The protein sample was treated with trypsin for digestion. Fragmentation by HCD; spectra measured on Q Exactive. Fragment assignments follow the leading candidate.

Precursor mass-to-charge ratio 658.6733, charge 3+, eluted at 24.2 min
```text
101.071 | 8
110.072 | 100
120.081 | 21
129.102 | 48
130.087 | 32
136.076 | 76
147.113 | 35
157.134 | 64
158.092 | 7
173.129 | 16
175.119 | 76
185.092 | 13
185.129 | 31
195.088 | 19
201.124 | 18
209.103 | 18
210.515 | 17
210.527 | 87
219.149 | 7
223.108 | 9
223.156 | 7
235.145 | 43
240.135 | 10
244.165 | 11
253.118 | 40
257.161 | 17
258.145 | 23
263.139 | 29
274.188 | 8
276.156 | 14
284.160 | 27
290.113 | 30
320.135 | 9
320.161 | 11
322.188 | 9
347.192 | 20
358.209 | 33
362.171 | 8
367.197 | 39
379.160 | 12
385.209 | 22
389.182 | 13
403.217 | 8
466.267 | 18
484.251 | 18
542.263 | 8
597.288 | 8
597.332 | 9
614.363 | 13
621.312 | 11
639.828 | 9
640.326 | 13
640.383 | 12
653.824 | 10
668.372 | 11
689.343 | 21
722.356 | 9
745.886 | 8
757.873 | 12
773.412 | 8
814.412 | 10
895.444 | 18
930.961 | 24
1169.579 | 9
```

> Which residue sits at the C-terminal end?
Residue: lysine (K).

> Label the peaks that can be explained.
[(147.113, "y1 +K"), (276.156, "y2 +E"), (347.192, "y3 +A"), (484.251, "y4 +H"), (597.332, "y5 +L"), (668.372, "y6 +A"), (403.217, "y7++ +H"), (773.412, "y13++"), (895.444, "y15++ +DE"), (930.961, "y16++ +A"), (185.129, "b2 +LA"), (1169.579, "b10"), (653.824, "b11++ +H"), (689.343, "b12++ +A"), (745.886, "b13++ +L"), (814.412, "b14++ +H"), (129.102, "y1-H2O"), (130.087, "y1-NH3"), (258.145, "y2-H2O"), (157.134, "a2"), (322.188, "int(HAL)"), (101.071, "imm. Q"), (110.072, "imm. H")]

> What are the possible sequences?
#1 LADEVRVEQEHALHAEK [0.99]

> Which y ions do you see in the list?
y1, y2, y3, y4, y5, y6, y7, y13, y15 and y16.

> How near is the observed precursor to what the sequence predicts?
The calculated m/z equals 658.6728; accordingly, the error equals +0.7 ppm.

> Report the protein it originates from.
Myosin heavy chain (BOX15_Mlig030327g1, A0A267EE99), residues 1762 to 1778 (other genes whose proteins hold it: 2).

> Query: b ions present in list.
b2, b10, b11, b12, b13 and b14.